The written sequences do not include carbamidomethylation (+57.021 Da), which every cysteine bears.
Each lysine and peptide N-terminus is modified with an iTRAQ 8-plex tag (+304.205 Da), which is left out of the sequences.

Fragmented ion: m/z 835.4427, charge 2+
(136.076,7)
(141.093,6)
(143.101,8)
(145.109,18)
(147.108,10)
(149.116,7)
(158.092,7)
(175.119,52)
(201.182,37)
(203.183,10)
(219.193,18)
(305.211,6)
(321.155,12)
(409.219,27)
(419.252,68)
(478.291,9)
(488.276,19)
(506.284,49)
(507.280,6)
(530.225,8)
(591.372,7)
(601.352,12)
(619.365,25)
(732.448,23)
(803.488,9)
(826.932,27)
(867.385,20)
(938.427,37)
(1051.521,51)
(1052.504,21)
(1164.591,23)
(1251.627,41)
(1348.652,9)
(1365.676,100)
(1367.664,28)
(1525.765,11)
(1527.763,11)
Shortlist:
* GGSLIEAFETWR (85%)
* GGSLIAEFETWR (5%)
Bonds covered: 5 of 11
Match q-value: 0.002
Peaks accounted for for the first candidate: b2 419.252, y1 175.119, y8 1051.521, b3 506.284, y10 1251.627, y7 938.427, parent-NH3 2+ 826.932, b4 619.365, b5 732.448, y9 1164.591, b3-H2O 488.276, b4-H2O 601.352, a3 478.291, a4 591.372, y1-NH3 158.092, tag ion 305.211

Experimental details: Protein digestion was performed with trypsin. The instrument used was Q Exactive.